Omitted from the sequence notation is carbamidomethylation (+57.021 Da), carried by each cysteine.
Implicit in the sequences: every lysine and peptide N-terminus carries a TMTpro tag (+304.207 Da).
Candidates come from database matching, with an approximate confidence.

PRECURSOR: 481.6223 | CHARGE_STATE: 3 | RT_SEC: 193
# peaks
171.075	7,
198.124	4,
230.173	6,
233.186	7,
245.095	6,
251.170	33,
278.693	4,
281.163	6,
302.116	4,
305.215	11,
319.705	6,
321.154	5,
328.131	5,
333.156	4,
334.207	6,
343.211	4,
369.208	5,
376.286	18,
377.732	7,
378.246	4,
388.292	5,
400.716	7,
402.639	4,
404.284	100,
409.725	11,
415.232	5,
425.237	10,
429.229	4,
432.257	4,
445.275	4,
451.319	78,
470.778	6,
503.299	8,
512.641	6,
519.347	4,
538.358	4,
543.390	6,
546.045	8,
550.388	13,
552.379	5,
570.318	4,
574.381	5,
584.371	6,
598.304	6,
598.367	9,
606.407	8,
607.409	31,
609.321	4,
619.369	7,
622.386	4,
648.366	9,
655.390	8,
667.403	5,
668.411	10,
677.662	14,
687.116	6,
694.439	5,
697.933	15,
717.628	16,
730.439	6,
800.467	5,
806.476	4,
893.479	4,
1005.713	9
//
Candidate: VPM[Oxidation]TSGVK, probability 0.99
Bonds covered: 6 of 7
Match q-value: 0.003
Protein match: Sarcoplasmic/endoplasmic reticulum calcium ATPase 2 (ATP2A2, P16615)
Protein positions: 534-541
Observed mass: 1441.845 Da
Matched peaks:
451.319: y1
550.388: y2
607.409: y3
694.439: y4
404.284: b1
648.366: b3
893.479: b6
584.371: b3-CH4SO
376.286: a1
305.215: cleaved tag

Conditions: The sample derives from Homo sapiens. Conditions of this sample: run type: fraction series; material: spinal cord tissue; extract: high-pH reversed-phase peptide fraction; fraction: 06. The proteins had been digested by trypsin. Spectra were recorded on Orbitrap Astral using HCD fragmentation.